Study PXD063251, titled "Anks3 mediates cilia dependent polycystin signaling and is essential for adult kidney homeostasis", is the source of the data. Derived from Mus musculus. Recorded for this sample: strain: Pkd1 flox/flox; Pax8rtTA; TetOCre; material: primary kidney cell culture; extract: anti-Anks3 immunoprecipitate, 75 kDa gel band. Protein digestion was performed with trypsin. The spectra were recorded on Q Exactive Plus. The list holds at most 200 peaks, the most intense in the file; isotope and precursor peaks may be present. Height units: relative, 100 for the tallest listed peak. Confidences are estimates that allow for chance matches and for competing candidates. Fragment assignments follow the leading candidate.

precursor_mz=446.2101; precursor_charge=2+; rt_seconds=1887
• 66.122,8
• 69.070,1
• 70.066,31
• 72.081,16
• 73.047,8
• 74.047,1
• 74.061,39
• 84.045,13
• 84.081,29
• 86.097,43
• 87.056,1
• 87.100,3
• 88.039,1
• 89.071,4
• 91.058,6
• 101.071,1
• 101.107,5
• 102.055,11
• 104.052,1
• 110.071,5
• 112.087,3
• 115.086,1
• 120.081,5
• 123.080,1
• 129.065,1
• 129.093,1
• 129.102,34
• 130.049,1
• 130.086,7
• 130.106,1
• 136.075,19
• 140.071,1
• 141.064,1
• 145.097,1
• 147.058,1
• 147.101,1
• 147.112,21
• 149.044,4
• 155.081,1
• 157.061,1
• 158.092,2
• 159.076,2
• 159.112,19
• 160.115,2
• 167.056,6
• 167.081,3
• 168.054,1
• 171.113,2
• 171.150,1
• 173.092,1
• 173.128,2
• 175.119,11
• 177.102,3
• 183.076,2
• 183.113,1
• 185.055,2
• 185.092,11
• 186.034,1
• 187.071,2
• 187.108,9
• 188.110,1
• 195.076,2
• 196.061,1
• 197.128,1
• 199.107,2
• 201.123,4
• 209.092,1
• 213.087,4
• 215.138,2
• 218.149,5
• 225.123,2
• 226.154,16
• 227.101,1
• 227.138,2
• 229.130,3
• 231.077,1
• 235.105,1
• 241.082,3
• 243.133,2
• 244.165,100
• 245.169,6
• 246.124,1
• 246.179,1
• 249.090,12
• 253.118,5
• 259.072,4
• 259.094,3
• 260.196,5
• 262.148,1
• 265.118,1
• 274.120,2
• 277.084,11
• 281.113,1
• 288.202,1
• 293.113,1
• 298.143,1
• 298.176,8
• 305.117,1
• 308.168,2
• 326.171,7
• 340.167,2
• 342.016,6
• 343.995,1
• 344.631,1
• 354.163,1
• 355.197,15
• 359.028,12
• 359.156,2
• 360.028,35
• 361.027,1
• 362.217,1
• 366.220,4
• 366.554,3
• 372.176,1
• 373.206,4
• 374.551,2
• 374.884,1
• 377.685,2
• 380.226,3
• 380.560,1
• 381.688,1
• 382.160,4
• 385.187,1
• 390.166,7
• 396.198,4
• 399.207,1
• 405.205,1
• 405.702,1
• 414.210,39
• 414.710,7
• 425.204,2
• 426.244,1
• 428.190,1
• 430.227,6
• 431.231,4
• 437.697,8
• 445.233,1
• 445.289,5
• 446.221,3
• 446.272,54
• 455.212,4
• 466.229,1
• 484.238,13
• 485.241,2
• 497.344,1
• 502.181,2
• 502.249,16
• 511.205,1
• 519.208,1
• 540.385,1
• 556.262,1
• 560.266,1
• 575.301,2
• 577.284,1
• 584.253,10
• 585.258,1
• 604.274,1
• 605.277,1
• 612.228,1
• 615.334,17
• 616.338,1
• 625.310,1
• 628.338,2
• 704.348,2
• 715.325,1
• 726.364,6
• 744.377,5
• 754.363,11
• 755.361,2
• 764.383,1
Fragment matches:
70.066	Imm-P
84.045	Imm-E-H2O
84.081	Imm-K-NH3
86.097	Imm-L/I
87.100	Imm-L/I M+1
101.107	Imm-K
102.055	Imm-E
104.052	Imm-M
129.102	y1-H2O
130.086	y1-NH3
130.106	y1-H2O M+1
147.112	y1
213.087	b2-CH4SO
226.154	y2-H2O
227.138	y2-NH3
244.165	y2
245.169	y2 M+1
249.090	a2
259.072	b2-H2O
277.084	b2
308.168	y5++
326.171	b3-CH4SO
354.163	internal-EIE-H2O
355.197	y3-H2O
372.176	internal-EIE
373.206	y3
390.166	b3
414.210	p-CH4SO++
414.710	p-CH4SO++ M+1
437.697	p-NH3++
455.212	b4-CH4SO
484.238	y4-H2O
485.241	y4-H2O M+1
502.249	y4
519.208	b4
584.253	b5-CH4SO
585.258	b5-CH4SO M+1
615.334	y5
616.338	y5 M+1
726.364	y6-H2O
744.377	y6
Leading candidate: M(ox)EIEEPK
Est. probability: 0.99
Lower-ranked matches: none
Modified residues: oxidation on M1 | Chemical formula: C37H62N8O15S | Precursor mass error: +0.1 ppm | Share of listed intensity explained: 52% | From protein: GTP-binding protein 4 (Gtpbp4, Q99ME9) | Location: 388-394 | Species: Mus musculus